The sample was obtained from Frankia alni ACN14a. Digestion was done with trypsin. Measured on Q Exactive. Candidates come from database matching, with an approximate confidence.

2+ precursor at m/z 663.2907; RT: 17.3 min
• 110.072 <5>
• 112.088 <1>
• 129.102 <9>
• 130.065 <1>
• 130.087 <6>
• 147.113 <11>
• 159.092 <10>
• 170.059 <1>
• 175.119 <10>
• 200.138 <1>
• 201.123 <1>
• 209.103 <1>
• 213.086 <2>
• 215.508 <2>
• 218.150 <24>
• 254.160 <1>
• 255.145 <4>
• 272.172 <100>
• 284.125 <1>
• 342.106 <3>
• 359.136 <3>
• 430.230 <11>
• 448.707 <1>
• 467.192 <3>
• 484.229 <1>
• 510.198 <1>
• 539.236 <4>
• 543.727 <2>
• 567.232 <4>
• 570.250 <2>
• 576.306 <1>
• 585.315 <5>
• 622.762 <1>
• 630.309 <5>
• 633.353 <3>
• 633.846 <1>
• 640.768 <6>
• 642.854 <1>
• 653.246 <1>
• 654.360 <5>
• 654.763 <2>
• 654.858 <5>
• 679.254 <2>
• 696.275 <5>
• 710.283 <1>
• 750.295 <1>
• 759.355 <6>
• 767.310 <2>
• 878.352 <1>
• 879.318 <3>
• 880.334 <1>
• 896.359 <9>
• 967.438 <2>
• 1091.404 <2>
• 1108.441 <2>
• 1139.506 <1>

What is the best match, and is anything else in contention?
1) WGDAHEAEPDAK | 99%

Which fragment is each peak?
110.072 [imm H], 129.102 [y1-H2O], 130.087 [y1-NH3], 147.113 [y1], 159.092 [imm W], 200.138 [y2-H2O], 201.123 [y2-NH3], 218.150 [y2], 284.125 [internal-PDA], 359.136 [b3], 430.230 [y4], 448.707 [y8++], 467.192 [internal-HEAE], 484.229 [y9++], 539.236 [a5], 567.232 [b5], 570.250 [y11++], 630.309 [y6], 696.275 [b6], 759.355 [y7], 767.310 [b7], 878.352 [b8-H2O], 896.359 [b8], 967.438 [y9], 1108.441 [b10], 1139.506 [y11]

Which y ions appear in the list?
y1, y2, y4, y6, y7, y8, y9 and y11.